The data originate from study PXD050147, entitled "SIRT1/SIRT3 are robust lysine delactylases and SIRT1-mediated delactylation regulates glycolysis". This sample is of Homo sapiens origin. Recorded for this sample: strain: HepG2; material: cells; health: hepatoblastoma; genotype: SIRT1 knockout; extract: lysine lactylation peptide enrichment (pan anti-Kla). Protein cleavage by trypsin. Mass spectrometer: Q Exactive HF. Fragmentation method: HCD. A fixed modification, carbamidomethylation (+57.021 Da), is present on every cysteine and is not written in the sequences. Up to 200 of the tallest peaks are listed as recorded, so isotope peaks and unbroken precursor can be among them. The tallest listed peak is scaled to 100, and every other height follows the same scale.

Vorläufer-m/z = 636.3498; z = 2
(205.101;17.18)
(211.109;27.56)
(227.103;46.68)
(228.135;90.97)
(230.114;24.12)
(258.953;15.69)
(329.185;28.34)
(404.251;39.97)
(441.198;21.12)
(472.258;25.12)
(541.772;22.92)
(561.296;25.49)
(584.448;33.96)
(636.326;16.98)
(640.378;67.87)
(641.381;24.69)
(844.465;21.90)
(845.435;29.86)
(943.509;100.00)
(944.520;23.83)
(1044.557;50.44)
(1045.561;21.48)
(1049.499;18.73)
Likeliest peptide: VQTPEVDVK[Lactyl]GK
How sure: toss-up
Fragment assignments: [(211.109, "b2-NH3"), (227.103, "internal PE"), (228.135, "b2"), (230.114, "internal QT"), (329.185, "b3"), (404.251, "y3"), (441.198, "internal PEVD"), (472.258, "y8²⁺"), (943.509, "y8"), (944.520, "y8 iso1"), (1044.557, "y9"), (1045.561, "y9 iso1")]